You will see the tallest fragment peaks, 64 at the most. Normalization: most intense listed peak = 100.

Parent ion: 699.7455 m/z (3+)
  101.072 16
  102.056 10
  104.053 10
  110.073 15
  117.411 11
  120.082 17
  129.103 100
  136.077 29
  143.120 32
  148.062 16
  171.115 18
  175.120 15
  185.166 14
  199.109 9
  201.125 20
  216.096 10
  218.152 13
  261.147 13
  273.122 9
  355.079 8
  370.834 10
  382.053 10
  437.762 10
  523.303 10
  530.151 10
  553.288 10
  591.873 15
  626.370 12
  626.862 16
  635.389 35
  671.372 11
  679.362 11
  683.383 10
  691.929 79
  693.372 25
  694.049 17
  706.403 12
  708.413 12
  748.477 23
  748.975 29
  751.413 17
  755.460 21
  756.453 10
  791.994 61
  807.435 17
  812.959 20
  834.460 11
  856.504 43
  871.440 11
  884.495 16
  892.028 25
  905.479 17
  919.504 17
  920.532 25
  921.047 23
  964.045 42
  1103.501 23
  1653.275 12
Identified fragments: [(102.056, "E immonium"), (143.120, "a2"), (171.115, "b2"), (175.120, "y1"), (591.873, "y11++"), (626.370, "y12-H2O++"), (626.862, "y12-NH3++"), (635.389, "y12++"), (691.929, "y13++"), (748.477, "y14++"), (748.975, "y14++ isotope"), (791.994, "y15++"), (856.504, "y16++"), (892.028, "y17++"), (920.532, "y18++"), (964.045, "y19++")]
Best match: GISGAESILSPLSGTLRGLLR [0.99]
PTMs: none | Calculated mass: 2096.1954 Da | Explained intensity: 41% | Bond coverage: 10 of 20 | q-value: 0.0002 | Protein: Selenium-dependent molybdenum hydroxylase system protein, YqeB (DEACI_0991, A0A8S0W765) | Species: Acididesulfobacillus acetoxydans | Neutral mass: 2096.215 Da | Stretches of unproven order: G1-I2, P11-L20

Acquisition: Sample source (organism): Acididesulfobacillus acetoxydans. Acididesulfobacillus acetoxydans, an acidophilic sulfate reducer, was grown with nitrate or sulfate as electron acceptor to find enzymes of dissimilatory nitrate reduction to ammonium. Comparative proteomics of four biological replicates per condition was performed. The sample: strain: DSM 29876; material: cells; medium: anoxic basal medium with glycerol and yeast extract; time: mid-exponential phase; treatment: sulfate as electron acceptor (20 mM sulfate). Enzymatic digestion was performed using trypsin. Fragmentation by HCD; spectra measured on Orbitrap Exploris 480.